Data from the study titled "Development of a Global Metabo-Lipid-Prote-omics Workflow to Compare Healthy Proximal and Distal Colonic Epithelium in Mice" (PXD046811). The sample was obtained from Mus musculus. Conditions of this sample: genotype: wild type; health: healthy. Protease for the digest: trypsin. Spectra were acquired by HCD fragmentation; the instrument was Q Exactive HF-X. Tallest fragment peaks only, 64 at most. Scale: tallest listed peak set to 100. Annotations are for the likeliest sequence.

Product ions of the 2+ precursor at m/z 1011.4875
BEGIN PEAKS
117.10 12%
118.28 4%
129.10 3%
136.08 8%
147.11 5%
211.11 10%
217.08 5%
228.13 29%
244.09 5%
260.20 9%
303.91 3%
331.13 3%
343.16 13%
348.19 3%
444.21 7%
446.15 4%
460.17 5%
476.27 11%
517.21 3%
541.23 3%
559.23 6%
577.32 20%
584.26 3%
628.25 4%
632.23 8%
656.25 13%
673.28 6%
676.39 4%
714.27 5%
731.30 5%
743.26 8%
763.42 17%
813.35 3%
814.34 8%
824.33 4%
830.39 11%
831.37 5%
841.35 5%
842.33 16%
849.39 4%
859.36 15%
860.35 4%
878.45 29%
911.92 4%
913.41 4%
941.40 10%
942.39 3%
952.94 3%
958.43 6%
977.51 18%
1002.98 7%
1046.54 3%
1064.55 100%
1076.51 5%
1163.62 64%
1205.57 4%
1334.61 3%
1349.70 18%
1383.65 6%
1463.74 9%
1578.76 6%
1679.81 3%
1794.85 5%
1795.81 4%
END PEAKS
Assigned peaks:
- 147.11: y1
- 260.20: y2
- 476.27: y4
- 577.32: y5
- 676.39: y6
- 763.42: y7
- 878.45: y8
- 977.51: y9
- 1064.55: y10
- 1163.62: y11
- 1349.70: y12
- 1463.74: y13
- 1578.76: y14
- 1679.81: y15
- 1794.85: y16
- 228.13: b2
- 343.16: b3
- 444.21: b4
- 559.23: b5
- 673.28: b6
- 859.36: b7
- 958.43: b8
- 129.10: y1-H2O
- 1046.54: y10-H2O
- 952.94: y17-H2O(2+)
- 211.11: b2-NH3
- 541.23: b5-H2O
- 656.25: b6-NH3
- 841.35: b7-H2O
- 842.33: b7-NH3
- 941.40: b8-NH3
- 831.37: a7
- 1002.98: precursor-NH3(2+)
- 217.08: int. DT
- 244.09: int. QD
- 331.13: int. TDN
- 446.15: int. DTDN
- 460.17: int. QDTD
- 517.21: int. TDNW
Assignment: VQDTDNWVSVDSVTSEIK, probability 99%
PTMs: none | Mass error: +0.8 ppm | Matched intensity: 80% | Backbone bonds with an ion: 15 of 17 | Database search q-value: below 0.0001 | Protein's organism: Mus musculus | Neutral mass: 2020.960 Da